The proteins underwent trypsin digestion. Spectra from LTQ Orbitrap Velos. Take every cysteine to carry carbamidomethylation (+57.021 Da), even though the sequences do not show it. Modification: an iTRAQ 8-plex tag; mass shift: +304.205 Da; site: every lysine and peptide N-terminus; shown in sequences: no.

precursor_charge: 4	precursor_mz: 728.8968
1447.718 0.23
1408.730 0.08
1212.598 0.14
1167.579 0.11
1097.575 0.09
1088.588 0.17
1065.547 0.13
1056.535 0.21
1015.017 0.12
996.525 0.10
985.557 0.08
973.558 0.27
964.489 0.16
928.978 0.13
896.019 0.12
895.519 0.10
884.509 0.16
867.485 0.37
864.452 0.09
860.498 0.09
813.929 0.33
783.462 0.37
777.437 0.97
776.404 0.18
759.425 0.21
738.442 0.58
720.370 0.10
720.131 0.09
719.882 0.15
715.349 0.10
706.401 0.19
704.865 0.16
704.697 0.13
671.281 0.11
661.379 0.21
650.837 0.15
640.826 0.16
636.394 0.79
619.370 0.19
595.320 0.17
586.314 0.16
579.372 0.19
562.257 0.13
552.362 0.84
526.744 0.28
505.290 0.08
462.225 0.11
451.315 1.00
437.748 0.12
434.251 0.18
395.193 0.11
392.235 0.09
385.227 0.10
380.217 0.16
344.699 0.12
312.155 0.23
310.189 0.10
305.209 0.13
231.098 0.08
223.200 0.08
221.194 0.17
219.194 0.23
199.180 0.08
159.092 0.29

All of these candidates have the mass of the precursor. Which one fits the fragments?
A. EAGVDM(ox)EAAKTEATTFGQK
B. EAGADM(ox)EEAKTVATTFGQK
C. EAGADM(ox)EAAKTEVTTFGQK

Option A.

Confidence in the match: high
Annotated peaks: int. TE 231.098, intact tag 305.209, y3-17^2+ 310.189, y4^2+ 392.235, b1 434.251, y1 451.315, b2 505.290, y2 579.372, y3-17 619.370, y3 636.394, b4 661.379, b5 776.404, y4 783.462, b10^2+ 813.929, b11^2+ 864.452, y5-17 867.485, y5 884.509, y11^2+ 895.519, y11^2+ iso1 896.019, b12^2+ 928.978, b13^2+ 964.489, y6 985.557, b14^2+ 1015.017, b15-18^2+ 1056.535, b15^2+ 1065.547, b17^2+ 1167.579